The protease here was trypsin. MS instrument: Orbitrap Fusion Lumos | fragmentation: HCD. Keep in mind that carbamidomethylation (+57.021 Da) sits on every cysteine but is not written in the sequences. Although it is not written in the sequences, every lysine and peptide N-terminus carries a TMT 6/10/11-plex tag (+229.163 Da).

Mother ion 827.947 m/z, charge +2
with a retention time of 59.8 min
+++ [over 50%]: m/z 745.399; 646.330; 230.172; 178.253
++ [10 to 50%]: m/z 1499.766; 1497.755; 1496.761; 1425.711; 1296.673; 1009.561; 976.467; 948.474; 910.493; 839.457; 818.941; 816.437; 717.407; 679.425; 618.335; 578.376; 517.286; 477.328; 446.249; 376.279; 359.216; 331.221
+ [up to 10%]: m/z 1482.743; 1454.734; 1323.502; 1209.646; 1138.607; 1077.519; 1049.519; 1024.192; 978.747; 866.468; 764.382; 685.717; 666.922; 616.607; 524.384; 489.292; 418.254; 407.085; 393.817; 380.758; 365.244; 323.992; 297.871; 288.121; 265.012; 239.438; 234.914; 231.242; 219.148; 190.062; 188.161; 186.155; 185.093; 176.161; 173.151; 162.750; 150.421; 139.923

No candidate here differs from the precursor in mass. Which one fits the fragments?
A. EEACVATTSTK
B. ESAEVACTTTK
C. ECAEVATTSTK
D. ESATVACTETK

Final answer: B, ESAEVACTTTK. Tally of matched b and y ions: 4 for A, 18 for B, 4 for C and 12 for D.

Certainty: 0.99
Assignments:
  230.172 whole tag
  646.330 b4
  745.399 b5
  816.437 b6
  517.286 b3
  910.493 y6
  359.216 b1
  376.279 y1
  446.249 b2
  477.328 y2
  618.335 a4
  331.221 a1
  839.457 y5
  976.467 b7
  578.376 y3
  1009.561 y7
  679.425 y4
  948.474 a7
  717.407 a5
  818.941 parent-18^2
  1296.673 y10
  1138.607 y8
  489.292 a3
  1209.646 y9
  1049.519 a8
  418.254 a2
  1077.519 b8
  288.121 int(SAE)